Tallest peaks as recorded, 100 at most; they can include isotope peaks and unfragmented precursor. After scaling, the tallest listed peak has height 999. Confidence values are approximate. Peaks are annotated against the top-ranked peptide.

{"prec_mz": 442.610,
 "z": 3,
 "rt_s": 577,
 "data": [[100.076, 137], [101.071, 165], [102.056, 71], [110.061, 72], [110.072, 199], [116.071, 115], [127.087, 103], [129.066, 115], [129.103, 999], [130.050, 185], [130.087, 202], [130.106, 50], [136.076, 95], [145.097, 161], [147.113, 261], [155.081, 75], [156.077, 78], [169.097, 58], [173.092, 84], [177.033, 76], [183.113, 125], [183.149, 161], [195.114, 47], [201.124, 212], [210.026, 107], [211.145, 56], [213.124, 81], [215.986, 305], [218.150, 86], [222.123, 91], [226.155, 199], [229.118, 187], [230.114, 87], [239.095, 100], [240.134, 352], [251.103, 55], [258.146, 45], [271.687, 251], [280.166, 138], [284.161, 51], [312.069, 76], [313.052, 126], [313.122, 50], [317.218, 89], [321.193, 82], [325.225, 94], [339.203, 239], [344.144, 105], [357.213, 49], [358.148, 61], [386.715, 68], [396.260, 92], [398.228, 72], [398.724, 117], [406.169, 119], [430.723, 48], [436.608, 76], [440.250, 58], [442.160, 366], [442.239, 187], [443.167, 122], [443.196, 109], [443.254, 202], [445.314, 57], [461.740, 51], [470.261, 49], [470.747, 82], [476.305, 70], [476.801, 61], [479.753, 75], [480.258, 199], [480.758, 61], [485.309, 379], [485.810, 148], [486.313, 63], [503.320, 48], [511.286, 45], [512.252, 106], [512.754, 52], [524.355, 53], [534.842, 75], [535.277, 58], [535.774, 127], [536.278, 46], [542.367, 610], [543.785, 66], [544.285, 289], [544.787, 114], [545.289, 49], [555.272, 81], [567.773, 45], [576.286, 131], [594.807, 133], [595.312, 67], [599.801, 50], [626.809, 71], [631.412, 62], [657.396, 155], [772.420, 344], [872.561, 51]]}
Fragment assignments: y1-H2O 129.103, y8^2 485.309, b2-H2O 240.134, y1 147.113, b3-H2O 339.203, y1-NH3 130.087, imm(Q) 101.071, y8^2 M+1 485.810, parent-H2O^3 436.608, y9^2 534.842, a1 102.056, b8^2 476.305, y8^2 M+2 486.313, y5 631.412, y7 872.561, y1-H2O M+1 130.106, b3 357.213, y4 503.320, b2 258.146
Possible sequences:
1) EKVPLQKKLDK	near certain, 99%
Modifications: none
Calculated monoisotopic mass: 1324.8078 Da
Explained intensity: 26%
Cleavages seen: 7 of 10
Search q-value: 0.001
Protein match: Uncharacterized protein (HERILL_LOCUS8684, A0A7R8URU7)
Location: 18-28
Taxon: Hermetia illucens

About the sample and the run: Derived from Hermetia illucens. The study looks for antimicrobial peptides that black soldier fly larvae make when challenged with the sulfate-reducing bacterium Desulfovibrio vulgaris. Fifth-instar larvae injected with D. vulgaris were compared with untreated control larvae by peptidomics, and upregulated peptides were screened as antimicrobial candidates. The sample: material: whole larvae; time: fifth-instar larvae, 24 h after challenge; treatment: untreated control; extract: 8 M urea lysate, ultrafiltration filtrate (peptides). Digestion: none; peptides measured without protease treatment. Mass spectrometer: Q Exactive HF-X. Fragmentation method: HCD.